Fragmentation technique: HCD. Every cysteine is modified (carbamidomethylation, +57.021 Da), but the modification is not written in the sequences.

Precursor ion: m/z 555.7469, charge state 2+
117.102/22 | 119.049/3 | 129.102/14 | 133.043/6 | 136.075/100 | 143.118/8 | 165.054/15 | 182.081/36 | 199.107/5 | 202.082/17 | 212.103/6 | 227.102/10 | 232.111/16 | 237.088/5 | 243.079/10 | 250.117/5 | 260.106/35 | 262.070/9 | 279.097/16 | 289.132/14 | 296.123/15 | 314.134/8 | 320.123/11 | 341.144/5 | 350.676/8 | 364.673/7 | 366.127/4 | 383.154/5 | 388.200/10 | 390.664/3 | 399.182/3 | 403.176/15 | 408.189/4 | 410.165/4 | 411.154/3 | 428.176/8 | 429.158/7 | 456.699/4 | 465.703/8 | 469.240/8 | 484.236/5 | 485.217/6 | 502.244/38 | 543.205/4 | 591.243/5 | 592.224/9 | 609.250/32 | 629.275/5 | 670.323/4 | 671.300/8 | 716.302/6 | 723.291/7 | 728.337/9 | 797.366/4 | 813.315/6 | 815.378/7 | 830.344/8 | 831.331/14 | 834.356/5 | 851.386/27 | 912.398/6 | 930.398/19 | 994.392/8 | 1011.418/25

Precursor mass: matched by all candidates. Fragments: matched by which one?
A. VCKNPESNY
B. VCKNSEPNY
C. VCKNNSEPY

Answer: A (VCKNPESNY). Matched b and y ions stand at 14 for A, 11 for B and 8 for C.

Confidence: 99%
Matched peaks: 182.081 is y1+; 296.123 is y2+; 383.154 is y3+; 609.250 is y5+; 723.291 is y6+; 851.386 is y7+; 1011.418 is y8+; 260.106 is b2+; 388.200 is b3+; 502.244 is b4+; 728.337 is b6+; 364.673 is b6++; 815.378 is b7+; 408.189 is b7++; 279.097 is y2-NH3+; 366.127 is y3-NH3+; 591.243 is y5-H2O+; 592.224 is y5-NH3+; 834.356 is y7-NH3+; 994.392 is y8-NH3+; 484.236 is b4-H2O+; 485.217 is b4-NH3+; 797.366 is b7-H2O+; 399.182 is b7-H2O++; 456.699 is b8-NH3++; 232.111 is a2+; 199.107 is PE-CO internal; 202.082 is SN internal; 212.103 is NP internal; 227.102 is PE internal; 289.132 is CK internal; 314.134 is PES internal; 341.144 is NPE internal; 403.176 is CKN internal; 428.176 is NPES internal; 469.240 is KNPE internal; 133.043 is immonium C(cam); 136.075 is immonium Y